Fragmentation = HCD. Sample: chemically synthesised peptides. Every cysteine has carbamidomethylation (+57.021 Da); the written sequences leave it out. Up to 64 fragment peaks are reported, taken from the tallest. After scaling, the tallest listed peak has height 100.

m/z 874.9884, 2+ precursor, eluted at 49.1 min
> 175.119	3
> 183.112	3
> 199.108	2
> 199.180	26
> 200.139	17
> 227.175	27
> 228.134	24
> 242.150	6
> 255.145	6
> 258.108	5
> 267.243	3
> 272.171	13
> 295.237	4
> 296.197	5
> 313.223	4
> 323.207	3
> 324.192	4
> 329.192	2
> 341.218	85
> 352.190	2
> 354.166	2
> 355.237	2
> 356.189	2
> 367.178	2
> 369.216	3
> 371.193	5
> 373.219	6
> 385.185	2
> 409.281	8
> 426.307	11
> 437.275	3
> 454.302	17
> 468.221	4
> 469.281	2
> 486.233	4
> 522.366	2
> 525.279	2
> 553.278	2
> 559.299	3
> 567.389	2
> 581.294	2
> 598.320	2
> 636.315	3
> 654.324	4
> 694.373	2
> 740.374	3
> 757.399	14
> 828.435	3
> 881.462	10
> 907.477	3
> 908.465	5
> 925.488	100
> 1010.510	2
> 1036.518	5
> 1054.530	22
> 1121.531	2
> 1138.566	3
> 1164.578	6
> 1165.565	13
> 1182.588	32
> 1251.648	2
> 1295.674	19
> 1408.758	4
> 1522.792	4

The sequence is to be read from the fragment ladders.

From precursor m/z 874.9884 and charge 2+, the neutral mass comes to 1747.962 Da.

Stepping through the y ions from the C-terminus, beginning from water plus a proton (19.018):
y1 175.119: +156.101 = R
y2 272.171: +97.052 = P
y3 373.219: +101.048 = T
y4 559.299: +186.080 = W
y6 757.399: +198.100 = a gap, perhaps P + T
y7 828.435: +71.036 = A
y8 925.488: +97.053 = P
y9 1054.530: +129.042 = E
y10 1182.588: +128.058 = Q
y11 1295.674: +113.086 = L/I
y12 1408.758: +113.084 = L/I
y13 1522.792: +114.034 = N
Difference between MH+ and the last y ion: 226.18 = tentatively L/I + L/I

In the b series, reading runs from the N-terminus and begins at a proton (1.007):
b2 227.175: +226.168 = tentatively L/I + L/I
b3 341.218: +114.043 = N
b4 454.302: +113.084 = L/I
b5 567.389: +113.087 = L/I

What the steps support is <gap 226.168>NLLQEPA<gap 198.100>WTPR; they leave the rest open. Any L could be I.

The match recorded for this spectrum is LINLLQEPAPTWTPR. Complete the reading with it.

226.168 = LI (calculated 226.168)
198.100 = PT (calculated 198.100)
The whole peptide comes to 1747.962 Da, against 1747.962 measured.

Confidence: 0.99
Ions assigned: 925.488 is y(8) | 341.218 is b(3) | 1182.588 is y(10) | 227.175 is b(2) | 199.180 is a(2) | 228.134 is internal-IN | 1054.530 is y(9) | 1295.674 is y(11) | 200.139 is internal-IN-CO | 454.302 is b(4) | 757.399 is y(6) | 1165.565 is y(10)-NH3 | 272.171 is y(2) | 426.307 is a(4) | 373.219 is y(3) | 255.145 is y(2)-NH3 | 1164.578 is y(10)-H2O | 242.150 is internal-LQ | 258.108 is internal-QE | 1036.518 is y(9)-H2O | 371.193 is internal-LQE | 908.465 is y(8)-NH3 | 313.223 is a(3) | 1408.758 is y(12) | 654.324 is internal-PAPTWT | 324.192 is b(3)-NH3 | 486.233 is internal-PTWT | 1522.792 is y(13) | 175.119 is y(1) | 828.435 is y(7) | 907.477 is y(8)-H2O | 437.275 is b(4)-NH3 | 559.299 is y(4) | 740.374 is y(6)-NH3 | 323.207 is b(3)-H2O | 355.237 is internal-LLQ | 356.189 is y(3)-NH3 | 199.108 is internal-PT | 553.278 is internal-PAPTW | 385.185 is internal-PTW | 367.178 is internal-PTW-H2O | 567.389 is b(5)